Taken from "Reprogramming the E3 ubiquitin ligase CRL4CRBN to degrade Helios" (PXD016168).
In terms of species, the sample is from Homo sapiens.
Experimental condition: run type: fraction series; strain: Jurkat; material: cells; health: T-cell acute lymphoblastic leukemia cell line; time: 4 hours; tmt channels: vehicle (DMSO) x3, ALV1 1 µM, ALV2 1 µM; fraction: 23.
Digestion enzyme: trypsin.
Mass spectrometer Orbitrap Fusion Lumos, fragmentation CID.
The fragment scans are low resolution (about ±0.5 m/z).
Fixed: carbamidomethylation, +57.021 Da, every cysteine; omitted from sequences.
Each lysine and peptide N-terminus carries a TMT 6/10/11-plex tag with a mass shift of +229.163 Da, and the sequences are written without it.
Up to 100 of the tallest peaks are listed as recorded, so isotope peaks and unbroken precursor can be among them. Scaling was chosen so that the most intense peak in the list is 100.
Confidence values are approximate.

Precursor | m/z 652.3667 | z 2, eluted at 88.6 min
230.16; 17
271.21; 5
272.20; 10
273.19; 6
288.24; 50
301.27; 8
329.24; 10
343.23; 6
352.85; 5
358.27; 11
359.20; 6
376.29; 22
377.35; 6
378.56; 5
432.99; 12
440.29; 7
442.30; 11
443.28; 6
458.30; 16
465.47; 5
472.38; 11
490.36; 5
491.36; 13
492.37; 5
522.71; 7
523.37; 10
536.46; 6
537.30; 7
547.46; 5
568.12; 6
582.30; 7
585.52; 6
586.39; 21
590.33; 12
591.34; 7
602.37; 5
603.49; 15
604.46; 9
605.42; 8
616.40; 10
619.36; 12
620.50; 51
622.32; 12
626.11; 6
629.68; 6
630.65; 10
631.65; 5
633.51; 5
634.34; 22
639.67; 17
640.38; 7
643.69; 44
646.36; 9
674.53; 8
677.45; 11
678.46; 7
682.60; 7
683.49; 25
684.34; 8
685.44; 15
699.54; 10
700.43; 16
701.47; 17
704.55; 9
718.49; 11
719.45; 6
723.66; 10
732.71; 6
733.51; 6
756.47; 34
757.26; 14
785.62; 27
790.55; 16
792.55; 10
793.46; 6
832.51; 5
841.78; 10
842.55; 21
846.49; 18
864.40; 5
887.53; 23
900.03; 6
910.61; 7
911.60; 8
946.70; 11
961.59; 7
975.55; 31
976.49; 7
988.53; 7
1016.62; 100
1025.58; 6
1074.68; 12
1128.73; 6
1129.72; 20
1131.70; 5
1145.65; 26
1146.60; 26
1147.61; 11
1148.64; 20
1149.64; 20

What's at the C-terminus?
Arginine, symbol R.

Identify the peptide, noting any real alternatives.
VEQVAMELR - confident, 99%

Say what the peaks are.
1016.62 [b7], 288.24 [y2], 643.69 [parent-18(2+)], 756.47 [b5], 975.55 [y8], 887.53 [b6], 586.39 [b3], 1129.72 [b8], 846.49 [y7], 458.30 [b2], 700.43 [y6-18], 685.44 [b4], 619.36 [y5], 718.49 [y6], 329.24 [b1], 301.27 [a1], 440.29 [b2-18], 988.53 [a7], 976.49 [y8+i], 719.45 [y6+i], 602.37 [y5-17], 271.21 [y2-17]

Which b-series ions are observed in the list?
b1, b2, b3, b4, b5, b6, b7 and b8.

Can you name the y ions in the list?
y2, y5, y6, y7 and y8.